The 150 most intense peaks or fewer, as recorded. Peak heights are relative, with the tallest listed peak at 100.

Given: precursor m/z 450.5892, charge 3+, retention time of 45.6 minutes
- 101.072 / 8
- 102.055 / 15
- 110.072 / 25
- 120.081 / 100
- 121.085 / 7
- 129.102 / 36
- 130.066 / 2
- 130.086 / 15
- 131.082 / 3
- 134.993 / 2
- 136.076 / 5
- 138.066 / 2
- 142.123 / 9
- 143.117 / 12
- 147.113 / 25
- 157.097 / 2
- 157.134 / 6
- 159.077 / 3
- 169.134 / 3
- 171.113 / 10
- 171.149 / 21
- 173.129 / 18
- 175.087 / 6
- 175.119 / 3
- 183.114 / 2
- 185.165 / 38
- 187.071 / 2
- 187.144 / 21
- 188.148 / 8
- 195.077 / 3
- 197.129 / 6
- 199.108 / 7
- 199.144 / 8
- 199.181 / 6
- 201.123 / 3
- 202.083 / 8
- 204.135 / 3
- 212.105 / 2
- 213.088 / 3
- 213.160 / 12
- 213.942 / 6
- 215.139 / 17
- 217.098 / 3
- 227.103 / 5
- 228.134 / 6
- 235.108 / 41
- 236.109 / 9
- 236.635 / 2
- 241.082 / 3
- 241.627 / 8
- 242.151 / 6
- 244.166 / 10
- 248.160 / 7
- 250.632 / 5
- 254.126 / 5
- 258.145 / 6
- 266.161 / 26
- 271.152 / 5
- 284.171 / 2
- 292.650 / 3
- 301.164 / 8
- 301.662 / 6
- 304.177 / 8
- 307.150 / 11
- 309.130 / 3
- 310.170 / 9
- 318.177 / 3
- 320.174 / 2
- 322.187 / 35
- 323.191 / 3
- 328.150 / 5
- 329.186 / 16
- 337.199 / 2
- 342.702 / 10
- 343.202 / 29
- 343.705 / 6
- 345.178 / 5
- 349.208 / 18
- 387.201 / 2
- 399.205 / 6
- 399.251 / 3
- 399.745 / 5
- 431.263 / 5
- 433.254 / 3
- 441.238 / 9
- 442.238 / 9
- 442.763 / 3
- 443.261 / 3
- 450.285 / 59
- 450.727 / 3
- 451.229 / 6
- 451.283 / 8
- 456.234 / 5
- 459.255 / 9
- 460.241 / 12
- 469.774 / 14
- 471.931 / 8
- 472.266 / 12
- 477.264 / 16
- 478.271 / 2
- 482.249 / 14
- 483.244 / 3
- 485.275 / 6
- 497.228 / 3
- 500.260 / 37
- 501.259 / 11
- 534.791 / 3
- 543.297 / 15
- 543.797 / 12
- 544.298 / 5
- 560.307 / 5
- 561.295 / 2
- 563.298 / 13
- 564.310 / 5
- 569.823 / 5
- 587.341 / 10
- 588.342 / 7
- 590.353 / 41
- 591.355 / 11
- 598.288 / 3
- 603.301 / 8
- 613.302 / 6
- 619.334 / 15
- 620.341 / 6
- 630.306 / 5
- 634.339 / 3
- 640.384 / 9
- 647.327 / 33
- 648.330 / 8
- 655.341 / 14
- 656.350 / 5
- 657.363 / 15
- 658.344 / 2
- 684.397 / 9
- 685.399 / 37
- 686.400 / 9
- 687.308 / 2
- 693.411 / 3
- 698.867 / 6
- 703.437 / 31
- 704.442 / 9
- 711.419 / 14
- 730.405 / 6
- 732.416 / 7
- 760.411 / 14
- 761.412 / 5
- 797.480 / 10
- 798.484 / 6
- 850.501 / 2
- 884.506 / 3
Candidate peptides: {"NRQTFLLQTTK": "high"}
PTMs: none | Chemical formula: C59H100N18O18 | Calculated monoisotopic mass: 1348.7463 Da | Share of listed intensity explained: 38% | Bond coverage: 9 of 10 | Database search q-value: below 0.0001 | Species: Mus musculus | Residues the ladder does not order: N1-R2
Assigned peaks: 101.072 = Q immonium, 120.081 = F immonium, 121.085 = F immonium isotope, 129.102 = y1-H2O, 130.086 = y1-NH3, 147.113 = y1, 241.627 = b4-H2O++, 248.160 = y2, 250.632 = b4++, 254.126 = b2-NH3, 271.152 = b2, 349.208 = y3, 399.205 = b3, 459.255 = y4-H2O, 460.241 = y4-NH3, 472.266 = a4, 477.264 = y4, 478.271 = y4 isotope, 482.249 = b4-H2O, 500.260 = b4, 501.259 = b4 isotope, 543.297 = b9-NH3++, 543.797 = b9-NH3++ isotope, 544.298 = b9-NH3++ 2nd isotope, 590.353 = y5, 591.355 = y5 isotope, 619.334 = a5, 620.341 = a5 isotope, 630.306 = b5-NH3, 647.327 = b5, 648.330 = b5 isotope, 703.437 = y6, 704.442 = y6 isotope, 732.416 = a6, 760.411 = b6, 761.412 = b6 isotope, 850.501 = y7
Another precursor seems to contribute: DFSNSPLHRFK [z=3] - 450.285 = y3, 587.341 = y4, 797.480 = y6, 884.506 = y7

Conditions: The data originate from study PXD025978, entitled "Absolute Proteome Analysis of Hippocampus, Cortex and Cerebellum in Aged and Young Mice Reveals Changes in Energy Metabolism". Sample: Mus musculus. Sample details: strain: C57BL/10J; extract: SDS lysate, MED FASP LysC and trypsin digest. Peptides were produced with trypsin as the protease. Acquired on Q Exactive HF with HCD.